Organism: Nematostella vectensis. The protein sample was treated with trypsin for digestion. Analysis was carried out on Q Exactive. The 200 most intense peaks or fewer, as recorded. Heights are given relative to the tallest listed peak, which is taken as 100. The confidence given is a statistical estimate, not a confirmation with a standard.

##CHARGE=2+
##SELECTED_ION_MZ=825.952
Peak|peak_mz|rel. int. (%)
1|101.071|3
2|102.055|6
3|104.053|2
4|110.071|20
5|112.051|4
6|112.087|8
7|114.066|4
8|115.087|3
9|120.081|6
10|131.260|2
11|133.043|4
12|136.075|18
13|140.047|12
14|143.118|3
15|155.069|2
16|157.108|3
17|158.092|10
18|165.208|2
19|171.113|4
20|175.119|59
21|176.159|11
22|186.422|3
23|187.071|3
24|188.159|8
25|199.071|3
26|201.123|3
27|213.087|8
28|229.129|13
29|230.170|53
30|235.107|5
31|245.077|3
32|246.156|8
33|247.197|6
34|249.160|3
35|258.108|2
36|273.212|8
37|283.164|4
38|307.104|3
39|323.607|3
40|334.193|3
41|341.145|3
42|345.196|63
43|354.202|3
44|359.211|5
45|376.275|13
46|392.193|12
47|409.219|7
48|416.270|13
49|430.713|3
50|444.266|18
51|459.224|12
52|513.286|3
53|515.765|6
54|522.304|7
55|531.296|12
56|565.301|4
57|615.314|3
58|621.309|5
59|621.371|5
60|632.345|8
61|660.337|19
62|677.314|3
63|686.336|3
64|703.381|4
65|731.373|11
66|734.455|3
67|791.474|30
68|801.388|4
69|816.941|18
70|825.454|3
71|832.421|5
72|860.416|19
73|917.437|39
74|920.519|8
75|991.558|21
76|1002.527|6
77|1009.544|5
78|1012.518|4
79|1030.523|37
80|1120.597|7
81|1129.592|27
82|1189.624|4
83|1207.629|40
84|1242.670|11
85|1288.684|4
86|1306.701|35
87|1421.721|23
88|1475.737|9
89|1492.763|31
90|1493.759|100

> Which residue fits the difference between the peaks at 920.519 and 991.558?
gap=71.039; residue=alanine (A); residue mass=71.037

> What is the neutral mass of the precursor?
Mass (neutral) 1649.889 Da, computed as (m/z − 1.00728) × 2.

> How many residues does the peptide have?
Length: 13 residues.

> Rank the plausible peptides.
#1 (+229.16)-DVSEAEGLVLYAR (99%)

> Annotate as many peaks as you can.
345.196 = b1, 175.119 = y1, 230.170 = tag ion, 1207.629 = y11, 917.437 = b7, 1030.523 = b8, 1306.701 = y12, 791.474 = y7, 1129.592 = b9, 991.558 = y9, 660.337 = b4, 860.416 = b6, 136.075 = immonium Y, 816.941 = parent-H2O++, 444.266 = b2, 229.129 = y2-NH3, 416.270 = a2, 392.193 = y3-NH3, 531.296 = b3, 1242.670 = b10, 731.373 = b5, 158.092 = y1-NH3, 112.087 = immonium R-NH3, 246.156 = y2, 632.345 = a4, 920.519 = y8, 522.304 = y4, 1120.597 = y10, 409.219 = y3, 1002.527 = a8, 102.055 = immonium E, 235.107 = internal YA, 832.421 = a6, 621.371 = y5, 1012.518 = b8-H2O, 171.113 = internal GL, 1189.624 = y11-H2O, 1288.684 = y12-H2O, 703.381 = a5, 157.108 = y1-H2O, 187.071 = internal EG, 734.455 = y6, 513.286 = b3-H2O, 143.118 = internal GL-CO, 258.108 = internal AEG

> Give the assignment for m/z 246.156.
m/z: 246.156 | Ion: y2 | Description: the last 2 residues (AR), charge 1+

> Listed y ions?
y1, y2, y3, y4, y5, y6, y7, y8, y9, y10, y11 and y12.

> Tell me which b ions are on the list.
b1, b2, b3, b4, b5, b6, b7, b8, b9 and b10.

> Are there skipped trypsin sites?
Zero.